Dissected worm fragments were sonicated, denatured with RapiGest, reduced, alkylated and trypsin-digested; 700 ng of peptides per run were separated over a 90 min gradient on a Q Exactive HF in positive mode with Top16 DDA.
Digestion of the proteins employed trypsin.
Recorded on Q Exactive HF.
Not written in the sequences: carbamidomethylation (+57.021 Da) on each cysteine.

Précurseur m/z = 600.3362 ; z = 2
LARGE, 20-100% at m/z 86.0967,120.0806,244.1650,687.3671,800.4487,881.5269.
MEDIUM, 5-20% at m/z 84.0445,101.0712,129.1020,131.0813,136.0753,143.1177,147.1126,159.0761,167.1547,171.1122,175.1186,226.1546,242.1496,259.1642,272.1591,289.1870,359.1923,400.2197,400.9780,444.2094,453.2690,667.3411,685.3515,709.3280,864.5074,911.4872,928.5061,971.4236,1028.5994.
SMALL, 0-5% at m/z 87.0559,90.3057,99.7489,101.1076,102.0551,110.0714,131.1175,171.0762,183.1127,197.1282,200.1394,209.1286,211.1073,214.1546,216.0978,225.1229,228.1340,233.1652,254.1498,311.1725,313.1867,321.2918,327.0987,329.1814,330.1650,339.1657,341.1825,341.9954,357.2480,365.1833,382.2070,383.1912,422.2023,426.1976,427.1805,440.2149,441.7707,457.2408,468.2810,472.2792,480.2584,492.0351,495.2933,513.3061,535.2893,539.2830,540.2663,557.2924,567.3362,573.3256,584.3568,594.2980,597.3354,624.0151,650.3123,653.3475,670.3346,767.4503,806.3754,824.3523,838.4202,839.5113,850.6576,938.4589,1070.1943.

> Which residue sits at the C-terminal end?
The residue is lysine (K).

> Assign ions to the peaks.
147.1126 [y1] | 244.1650 [y2] | 359.1923 [y3] | 472.2792 [y4] | 573.3256 [y5] | 687.3671 [y6] | 800.4487 [y7] | 928.5061 [y8] | 159.0761 [b2] | 272.1591 [b3] | 400.2197 [b4] | 513.3061 [b5] | 129.1020 [y1-H2O] | 226.1546 [y2-H2O] | 341.1825 [y3-H2O] | 670.3346 [y6-NH3] | 911.4872 [y8-NH3] | 254.1498 [b3-H2O] | 382.2070 [b4-H2O] | 383.1912 [b4-NH3] | 495.2933 [b5-H2O] | 131.0813 [a2] | 143.1177 [int GL-CO] | 171.1122 [int GL] | 214.1546 [int LQ-CO] | 216.0978 [int NT] | 242.1496 [int LQ] | 311.1725 [int LNT-H2O] | 329.1814 [int LNT] | 330.1650 [int TLD] | 444.2094 [int NTLD] | 457.2408 [int QLNT] | 84.0445 [immonium Q-NH3] | 86.0967 [immonium L/I] | 87.0559 [immonium N] | 101.0712 [immonium Q] | 101.1076 [immonium K]

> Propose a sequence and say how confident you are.
TGLQLNTLDPK (99%)
Further peaks fit a co-eluting peptide: LNFDDNASFR [z=2] - 175.1186 [y1] | 228.1340 [b2] | 480.2584 [y4] | 594.2980 [y5] | 709.3280 [y6] | 824.3523 [y7] | 971.4236 [y8]